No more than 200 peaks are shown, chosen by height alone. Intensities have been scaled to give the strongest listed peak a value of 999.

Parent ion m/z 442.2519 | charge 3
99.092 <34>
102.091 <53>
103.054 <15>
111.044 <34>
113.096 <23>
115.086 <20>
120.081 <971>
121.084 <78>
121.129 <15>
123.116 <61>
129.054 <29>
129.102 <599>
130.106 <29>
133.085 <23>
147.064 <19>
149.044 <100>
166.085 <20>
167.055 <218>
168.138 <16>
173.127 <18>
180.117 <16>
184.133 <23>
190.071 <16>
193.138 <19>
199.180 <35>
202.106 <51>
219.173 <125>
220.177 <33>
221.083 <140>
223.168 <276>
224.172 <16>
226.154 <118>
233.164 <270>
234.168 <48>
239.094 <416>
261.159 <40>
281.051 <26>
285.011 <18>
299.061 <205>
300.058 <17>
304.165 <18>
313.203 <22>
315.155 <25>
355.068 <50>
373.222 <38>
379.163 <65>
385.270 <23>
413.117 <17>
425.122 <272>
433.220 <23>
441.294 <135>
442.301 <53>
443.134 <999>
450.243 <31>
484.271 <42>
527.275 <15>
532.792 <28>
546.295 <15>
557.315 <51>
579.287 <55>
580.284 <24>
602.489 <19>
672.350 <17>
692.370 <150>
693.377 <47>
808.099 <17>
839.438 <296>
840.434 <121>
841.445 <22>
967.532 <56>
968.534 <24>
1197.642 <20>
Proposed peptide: FLPKFLERQF, secure, 99%
Chemical formula: C66H97N15O14
Monoisotopic mass: 1323.7339 Da
Precursor error: -0.1 ppm
Protein: Solute carrier organic anion transporter family member 2B1 (SLCO2B1, O94956)
Species: Homo sapiens
Observed mass: 1323.734 Da
Residues whose order the peaks leave open: F1-L2, R8-Q9
Assigned peaks:
mz,ion
120.081,imm(F)
839.438,y6
233.164,a2
692.370,y5
840.434,y6 M+1
121.084,imm(F) M+1
967.532,y7
579.287,y4
234.168,a2 M+1
693.377,y5 M+1
484.271,y7++
261.159,b2
373.222,internal PKF
450.243,y3
532.792,y8++
968.534,y7 M+1
580.284,y4 M+1
433.220,y3-NH3
841.445,y6 M+2
166.085,y1
546.295,internal FLER

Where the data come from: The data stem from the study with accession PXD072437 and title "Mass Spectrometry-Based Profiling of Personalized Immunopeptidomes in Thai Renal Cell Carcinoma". Sample from Homo sapiens. Immunopeptidomes of renal cell carcinoma tumours from 13 patients were profiled to find tumour-specific HLA class I ligands and neoantigens. Patient exome sequencing gave personalised protein databases. Peptides were identified by database search and de novo sequencing, and each tumour's peptides were fractionated and run as a fraction series. Tissue pulverised and lysed; HLA class I complexes immunopurified with W6/32 antibody on Protein G; peptides eluted in 10% acetic acid; offline RP-HPLC into 11 pooled fractions; nano LC-MS/MS on Q Exactive, label-free. The sample: material: kidney tumour tissue; clinical group: renal cell carcinoma; extract: HLA class I immunopeptides (W6/32 immunoprecipitation); fraction: 7. Undigested sample; no protease applied. The measurements were made on Q Exactive HF.